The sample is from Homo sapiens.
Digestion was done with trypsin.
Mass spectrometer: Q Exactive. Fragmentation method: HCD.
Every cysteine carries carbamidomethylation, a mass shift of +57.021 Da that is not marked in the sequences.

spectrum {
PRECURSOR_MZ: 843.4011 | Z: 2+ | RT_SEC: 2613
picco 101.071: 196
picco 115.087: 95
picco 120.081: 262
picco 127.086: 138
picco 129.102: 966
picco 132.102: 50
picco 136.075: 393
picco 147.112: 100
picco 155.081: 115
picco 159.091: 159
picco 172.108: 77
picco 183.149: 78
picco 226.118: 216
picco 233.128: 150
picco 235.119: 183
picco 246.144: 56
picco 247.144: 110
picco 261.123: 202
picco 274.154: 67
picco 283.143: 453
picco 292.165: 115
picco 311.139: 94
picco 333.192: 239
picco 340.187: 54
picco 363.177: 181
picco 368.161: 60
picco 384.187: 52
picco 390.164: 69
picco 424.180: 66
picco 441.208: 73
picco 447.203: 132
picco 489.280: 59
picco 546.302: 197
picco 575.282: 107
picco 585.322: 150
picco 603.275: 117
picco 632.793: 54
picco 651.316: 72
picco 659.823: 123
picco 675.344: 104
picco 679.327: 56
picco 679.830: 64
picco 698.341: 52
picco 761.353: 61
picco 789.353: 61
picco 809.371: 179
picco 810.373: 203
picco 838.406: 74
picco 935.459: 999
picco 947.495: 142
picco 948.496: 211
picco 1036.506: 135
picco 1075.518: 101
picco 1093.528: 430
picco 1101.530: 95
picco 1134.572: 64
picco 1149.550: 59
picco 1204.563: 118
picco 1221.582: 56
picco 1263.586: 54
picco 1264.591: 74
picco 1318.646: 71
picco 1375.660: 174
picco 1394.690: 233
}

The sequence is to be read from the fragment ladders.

The precursor, m/z 843.4011 with charge state 2+, has neutral mass 1684.788 Da.

y series read C-terminus first; origin at water plus a proton (19.018):
y1 147.112: +128.094 = K
y2 333.192: +186.080 = W
y? 489.280: +156.088 = a gap that fits R, or G + V (order open)
y? 546.302: +57.022 = G
y? 675.344: +129.042 = E
y? 838.406: +163.062 = Y
y? 935.459: +97.053 = P
y? 1036.506: +101.047 = T
y? 1093.528: +57.022 = G
y? 1221.582: +128.054 = Q
y? 1318.646: +97.064 = P
y? 1375.660: +57.014 = G
From the last y ion up to MH+: 310.13 = a gap that fits F + Y (order open)

With a proton (1.007) as the starting point, the b ladder from the N-terminus reads:
b2 311.139: +310.132 = a gap that fits F + Y (order open)
b3 368.161: +57.022 = G

So far the sequence reads (310.132 Da)GPQGTPYEG(156.088 Da)WK, with masses in place of the unread parts.

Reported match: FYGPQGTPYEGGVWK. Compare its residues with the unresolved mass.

310.132: FY, 310.132 by calculation
156.088: GV, 156.090 by calculation
Total: 1684.789 Da calculated, 1684.788 Da from the precursor.

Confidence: 99%
Fragment matches:
101.071 Q immonium
120.081 F immonium
127.086 int GP-CO
129.102 y1-H2O
136.075 Y immonium
147.112 y1
155.081 int GP
159.091 W immonium
226.118 int PQ
233.128 int PY-CO
261.123 int PY
283.143 a2
311.139 b2
333.192 y2
368.161 b3
384.187 int PQGT
390.164 int PYE
447.203 b4-H2O
489.280 y4
546.302 y5
603.275 int PYEGGV
659.823 y12(2+)
675.344 y6
679.327 y13-H2O(2+)
679.830 y13-H2O(2+) 13C
761.353 y14-NH3(2+)
838.406 y7
935.459 y8
1036.506 y9
1075.518 y10-H2O
1093.528 y10
1204.563 y11-NH3
1221.582 y11
1318.646 y12
1375.660 y13